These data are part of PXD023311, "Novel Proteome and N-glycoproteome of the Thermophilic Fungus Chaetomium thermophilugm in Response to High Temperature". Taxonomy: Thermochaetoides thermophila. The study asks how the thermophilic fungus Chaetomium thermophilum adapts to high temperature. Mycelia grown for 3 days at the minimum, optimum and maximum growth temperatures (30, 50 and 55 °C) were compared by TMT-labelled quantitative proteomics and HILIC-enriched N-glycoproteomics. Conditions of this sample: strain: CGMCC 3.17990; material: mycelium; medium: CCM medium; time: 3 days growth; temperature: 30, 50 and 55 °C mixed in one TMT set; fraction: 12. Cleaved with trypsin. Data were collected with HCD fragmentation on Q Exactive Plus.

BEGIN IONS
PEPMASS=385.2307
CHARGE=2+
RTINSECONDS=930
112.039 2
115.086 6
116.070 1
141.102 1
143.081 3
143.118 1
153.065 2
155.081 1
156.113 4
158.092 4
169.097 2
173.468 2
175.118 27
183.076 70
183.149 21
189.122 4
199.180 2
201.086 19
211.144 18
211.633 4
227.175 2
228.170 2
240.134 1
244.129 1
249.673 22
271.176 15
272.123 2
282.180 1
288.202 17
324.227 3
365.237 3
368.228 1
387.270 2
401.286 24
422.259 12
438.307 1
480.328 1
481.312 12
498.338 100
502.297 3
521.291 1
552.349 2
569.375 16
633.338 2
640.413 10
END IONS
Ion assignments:
| m/z | ion |
|---|---|
| 175.118 | y1 +R |
| 288.202 | y2 +I |
| 401.286 | y3 +I |
| 498.338 | y4 +P |
| 249.673 | y4++ |
| 569.375 | y5 +A |
| 640.413 | y6 +A |
| 201.086 | b2 +(ac)-SA |
| 272.123 | b3 +A |
| 158.092 | y1-NH3 |
| 271.176 | y2-NH3 |
| 480.328 | y4-H2O |
| 481.312 | y4-NH3 |
| 552.349 | y5-NH3 |
| 183.076 | b2-H2O |
| 244.129 | a3 |
| 115.086 | internal AA-CO |
| 141.102 | internal AP-CO |
| 143.081 | internal AA |
| 169.097 | internal AP |
| 183.149 | internal PI-CO |
| 199.180 | internal II-CO |
| 211.144 | internal PI |
| 227.175 | internal II |
| 240.134 | internal AAP |
| 282.180 | internal API |
| 324.227 | internal PII |
Peptide call: (ac)-SAAPIIR (confidence 0.99)
PTMs: acetylation on the N-terminus; From protein: N-acetyltransferase-like protein (CTHT_0064840, G0SG30); Taxon: Chaetomium thermophilum; Measured neutral mass: 768.447 Da; Stretches of unproven order: none